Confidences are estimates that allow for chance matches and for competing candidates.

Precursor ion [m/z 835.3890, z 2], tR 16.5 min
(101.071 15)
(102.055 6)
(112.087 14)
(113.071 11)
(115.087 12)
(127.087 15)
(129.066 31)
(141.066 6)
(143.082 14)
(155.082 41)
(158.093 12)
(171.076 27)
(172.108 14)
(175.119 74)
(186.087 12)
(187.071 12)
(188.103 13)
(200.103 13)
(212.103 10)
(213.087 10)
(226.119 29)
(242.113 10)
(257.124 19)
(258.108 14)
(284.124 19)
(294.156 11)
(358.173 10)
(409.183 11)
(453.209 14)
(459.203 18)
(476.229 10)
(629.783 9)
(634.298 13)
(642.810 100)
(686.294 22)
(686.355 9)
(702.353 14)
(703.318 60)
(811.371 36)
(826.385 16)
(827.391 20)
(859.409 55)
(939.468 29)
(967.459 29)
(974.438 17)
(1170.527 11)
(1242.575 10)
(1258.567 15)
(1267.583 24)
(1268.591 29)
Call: GAAGEPGRDGVP(ox)GGP(ox)GMR - 0.70; alternatively anything else - 0.30
Precursor neutral mass: 1668.763 Da
Fragment matches:
642.810 → y13^2
175.119 → y1
703.318 → y7
859.409 → y9
155.082 → int PG
811.371 → b9
129.066 → b2
1268.591 → y13-NH3 13C
967.459 → b11
939.468 → a11
171.076 → int P(ox)G
1267.583 → y13-NH3
686.294 → y7-NH3
284.124 → int GEP
257.124 → b4
459.203 → y4-NH3
974.438 → y10
826.385 → precursor-H2O^2
127.087 → int PG-CO
101.071 → a2
258.108 → int AGE
112.087 → imm R-NH3
143.082 → int AA
172.108 → a3
634.298 → y13-NH3^2
200.103 → b3
115.087 → int AA-CO
158.093 → y1-NH3
187.071 → int GE
1170.527 → y12-NH3
476.229 → y4
102.055 → imm E

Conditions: The sample material stems from Homo sapiens. enzyme=trypsin. The instrument used was Q Exactive.